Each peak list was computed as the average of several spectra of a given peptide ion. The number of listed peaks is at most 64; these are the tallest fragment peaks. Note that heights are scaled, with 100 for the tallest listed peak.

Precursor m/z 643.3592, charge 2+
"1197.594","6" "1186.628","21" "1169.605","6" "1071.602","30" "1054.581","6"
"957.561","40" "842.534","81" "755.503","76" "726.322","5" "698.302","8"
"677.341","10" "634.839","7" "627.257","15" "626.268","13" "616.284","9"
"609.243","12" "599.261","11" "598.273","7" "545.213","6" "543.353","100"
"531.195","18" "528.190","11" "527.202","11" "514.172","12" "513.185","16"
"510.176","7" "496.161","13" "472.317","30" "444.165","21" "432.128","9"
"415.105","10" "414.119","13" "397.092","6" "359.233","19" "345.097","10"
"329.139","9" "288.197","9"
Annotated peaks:
- y5, 543.35
- y8, 842.53
- y7, 755.50
- y9, 957.56
- y4, 472.32
- y10, 1071.60
- b4, 444.17
- y11, 1186.63
- y3, 359.23
- b5, 531.20
- b5-18, 513.19
- b6-17, 627.26
- b6-18, 626.27
- b5-17, 514.17
- internal DND, 345.10
- internal DNDS, 432.13
- b3, 329.14
- y2, 288.20
- precursor-17^2, 634.84
- y10-17, 1054.58
- y11-17, 1169.61
- b7-17, 726.32
Sequences that fit:
1. VDNDSIVALALR (confidence 0.99)
Modifications: none | Molecular formula: C55H96N16O19 | Explained intensity: 80% | Bonds covered: 9 of 11

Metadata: Species sampled: Zea mays. Fragmentation by CID.